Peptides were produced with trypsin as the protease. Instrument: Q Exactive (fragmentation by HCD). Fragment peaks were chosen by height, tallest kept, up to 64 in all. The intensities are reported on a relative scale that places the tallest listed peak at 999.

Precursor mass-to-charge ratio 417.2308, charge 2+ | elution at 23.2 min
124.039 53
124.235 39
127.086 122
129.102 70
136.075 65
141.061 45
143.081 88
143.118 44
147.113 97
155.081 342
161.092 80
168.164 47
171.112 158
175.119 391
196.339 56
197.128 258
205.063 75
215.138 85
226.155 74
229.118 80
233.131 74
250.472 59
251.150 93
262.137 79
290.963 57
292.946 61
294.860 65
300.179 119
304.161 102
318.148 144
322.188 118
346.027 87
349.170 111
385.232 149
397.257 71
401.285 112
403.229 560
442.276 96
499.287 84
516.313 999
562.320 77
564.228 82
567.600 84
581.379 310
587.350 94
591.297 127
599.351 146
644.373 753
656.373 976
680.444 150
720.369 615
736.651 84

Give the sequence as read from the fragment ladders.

A neutral mass of 832.447 Da follows from the precursor at m/z 417.2308 with charge 2+.

In the y series, reading runs from the C-terminus and begins at water plus a proton (19.018):
y1 175.119: +156.101 = R
y2 304.161: +129.042 = E
y3 403.229: +99.068 = V
y4 516.313: +113.084 = L/I
y6 720.369: +204.056 = tentatively C + T, or G + M(+15.99), order unknown
From the final y ion to the full peptide (MH+): 113.09 = L/I

From a start of one proton (1.007), the b ions read from the N-terminal end:
b2 171.112: +170.105 = tentatively A + V, or G + L/I, order unknown
b3 318.148: +147.036 = M(+15.99)

From b 171.112, y 720.369 and the neutral mass: 57.02 = G

The peptide LGM[+15.9949]IVER is the match, with a theoretical mass of 832.448 Da. Caveat: nothing in these steps tells L from I.

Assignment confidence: confident, 99%
Peaks accounted for: 516.313 -> y4; 656.373 -> y6-CH4SO; 720.369 -> y6; 403.229 -> y3; 175.119 -> y1; 171.112 -> b2; 385.232 -> prec-CH4SO^2; 599.351 -> y5-CH4SO; 318.148 -> b3; 304.161 -> y2; 499.287 -> y4-NH3; 143.118 -> a2